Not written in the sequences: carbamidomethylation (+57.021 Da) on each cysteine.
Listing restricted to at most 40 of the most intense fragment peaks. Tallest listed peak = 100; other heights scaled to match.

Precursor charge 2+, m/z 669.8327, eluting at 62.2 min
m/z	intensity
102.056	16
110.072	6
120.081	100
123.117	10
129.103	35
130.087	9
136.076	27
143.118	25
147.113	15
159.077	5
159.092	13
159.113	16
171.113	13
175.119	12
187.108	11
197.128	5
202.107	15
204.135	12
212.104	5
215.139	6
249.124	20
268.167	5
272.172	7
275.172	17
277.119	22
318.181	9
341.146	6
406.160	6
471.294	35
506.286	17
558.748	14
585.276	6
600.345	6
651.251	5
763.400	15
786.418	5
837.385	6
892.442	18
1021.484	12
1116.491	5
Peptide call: GLFEEYEPVAGK
How sure: 0.99
Modifications: none
Chemical formula: C62H91N13O20
Error: +0.4 ppm
Matched intensity: 72%
Backbone bonds with an ion: 8 of 11
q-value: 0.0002
From protein: RME1, RME-1/EHD family ATPase with a C-terminal EH domain (RME1, D7G401)
Protein positions: 502-513
Taxon: Ectocarpus siliculosus
Neutral mass: 1337.651 Da
Peaks accounted for:
| m/z | ion |
|---|---|
| 147.11 | y1 |
| 204.14 | y2 |
| 275.17 | y3 |
| 471.29 | y5 |
| 763.40 | y7 |
| 892.44 | y8 |
| 1021.48 | y9 |
| 171.11 | b2 |
| 318.18 | b3 |
| 129.10 | y1-H2O |
| 130.09 | y1-NH3 |
| 187.11 | y2-NH3 |
| 143.12 | a2 |
| 197.13 | int. PV |
| 249.12 | int. FE-CO |
| 268.17 | int. PVA |
| 277.12 | int. FE |
| 406.16 | int. FEE |
| 102.06 | immonium E |
| 120.08 | immonium F |
| 136.08 | immonium Y |

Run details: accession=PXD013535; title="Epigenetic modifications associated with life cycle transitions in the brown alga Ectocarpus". Source organism: Ectocarpus siliculosus. Enzyme: trypsin. Instrument: Q Exactive HF-X, HCD.